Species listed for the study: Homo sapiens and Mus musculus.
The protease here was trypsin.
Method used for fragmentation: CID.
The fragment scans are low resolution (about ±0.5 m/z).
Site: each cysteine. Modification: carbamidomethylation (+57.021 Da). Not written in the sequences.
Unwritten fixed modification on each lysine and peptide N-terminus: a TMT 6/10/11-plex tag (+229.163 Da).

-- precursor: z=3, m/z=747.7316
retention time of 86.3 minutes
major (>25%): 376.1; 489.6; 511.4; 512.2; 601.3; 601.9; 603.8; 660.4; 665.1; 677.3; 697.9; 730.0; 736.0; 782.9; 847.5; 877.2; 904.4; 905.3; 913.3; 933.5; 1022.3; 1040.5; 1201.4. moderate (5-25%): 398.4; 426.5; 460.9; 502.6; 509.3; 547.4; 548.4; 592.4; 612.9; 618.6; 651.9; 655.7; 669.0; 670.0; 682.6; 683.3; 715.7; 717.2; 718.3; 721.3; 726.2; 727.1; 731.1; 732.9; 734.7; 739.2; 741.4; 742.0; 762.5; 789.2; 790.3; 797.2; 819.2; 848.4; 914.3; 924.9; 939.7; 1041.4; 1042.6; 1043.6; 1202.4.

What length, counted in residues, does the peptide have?
The peptide has 17 residues.

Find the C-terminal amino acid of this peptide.
K = lysine.

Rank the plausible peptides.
{"HLEDAGSTPSIGENDLK": "near certain"}

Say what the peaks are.
  376.1 y1
  398.4 b5 2+
  509.3 y7 2+
  601.3 y9 2+
  612.9 b10 2+
  651.9 y10 2+
  660.4 b11-H2O 2+
  697.9 b12 2+
  718.3 y4
  742.0 p-H2O 3+
  762.5 b13 2+
  819.2 b14 2+
  847.5 y5
  848.4 y5 isotope
  877.2 b15 2+
  904.4 y6
  905.3 y6 isotope
  933.5 b16 2+
  1040.5 b8
  1041.4 b8 isotope
  1201.4 y9
  1202.4 y9 isotope

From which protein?
Rapamycin-insensitive companion of mTOR (Rictor, Q6QI06, Mus musculus), residues 1167 to 1183.

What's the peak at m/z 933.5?
What appears at m/z 933.5 is b16 2+, namely the first 16 residues (HLEDAGSTPSIGENDL), charge 2+.

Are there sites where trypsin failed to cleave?
None present.